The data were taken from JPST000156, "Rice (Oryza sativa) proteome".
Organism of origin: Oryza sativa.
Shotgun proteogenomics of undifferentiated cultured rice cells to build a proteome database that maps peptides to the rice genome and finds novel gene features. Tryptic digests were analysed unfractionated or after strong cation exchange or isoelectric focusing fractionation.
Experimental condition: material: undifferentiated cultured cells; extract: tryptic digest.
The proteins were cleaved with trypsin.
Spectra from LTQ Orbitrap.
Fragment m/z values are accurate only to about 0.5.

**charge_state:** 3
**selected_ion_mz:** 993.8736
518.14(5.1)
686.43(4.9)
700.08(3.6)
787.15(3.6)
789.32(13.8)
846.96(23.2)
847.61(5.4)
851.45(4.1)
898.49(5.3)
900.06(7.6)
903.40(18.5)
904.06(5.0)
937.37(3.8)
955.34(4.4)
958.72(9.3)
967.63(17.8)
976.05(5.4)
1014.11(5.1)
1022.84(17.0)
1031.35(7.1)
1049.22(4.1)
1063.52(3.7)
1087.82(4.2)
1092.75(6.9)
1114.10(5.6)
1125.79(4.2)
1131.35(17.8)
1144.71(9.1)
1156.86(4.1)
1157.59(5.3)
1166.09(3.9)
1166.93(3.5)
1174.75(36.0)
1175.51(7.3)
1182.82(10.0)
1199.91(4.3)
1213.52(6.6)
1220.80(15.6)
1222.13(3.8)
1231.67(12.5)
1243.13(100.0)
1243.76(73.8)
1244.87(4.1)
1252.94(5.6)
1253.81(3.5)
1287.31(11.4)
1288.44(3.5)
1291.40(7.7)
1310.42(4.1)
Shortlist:
  TAVFVLSSLQQIDPVAGQVGALVLC[+57.0215]HTR 0.90
PTMs: carbamidomethylation on C25
Chemical formula: C132H219N37O39S
Calculated mass: 2978.6012 Da
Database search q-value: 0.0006
Order not shown by the fragments: T1-V5, L6-S7, S8-Q10, P14-Q18, V19-A21, L22-V23, L24-R28
Interpreted peaks: 1174.75 is b11, 846.96 is y16(2+), 903.40 is y17(2+), 1131.35 is y21(2+), 967.63 is y18(2+), 1022.84 is y19-H2O(2+), 789.32 is y15(2+), 1231.67 is y23(2+), 958.72 is y18-H2O(2+), 898.49 is y7, 1157.59 is b11-NH3, 686.43 is y5, 1125.79 is y10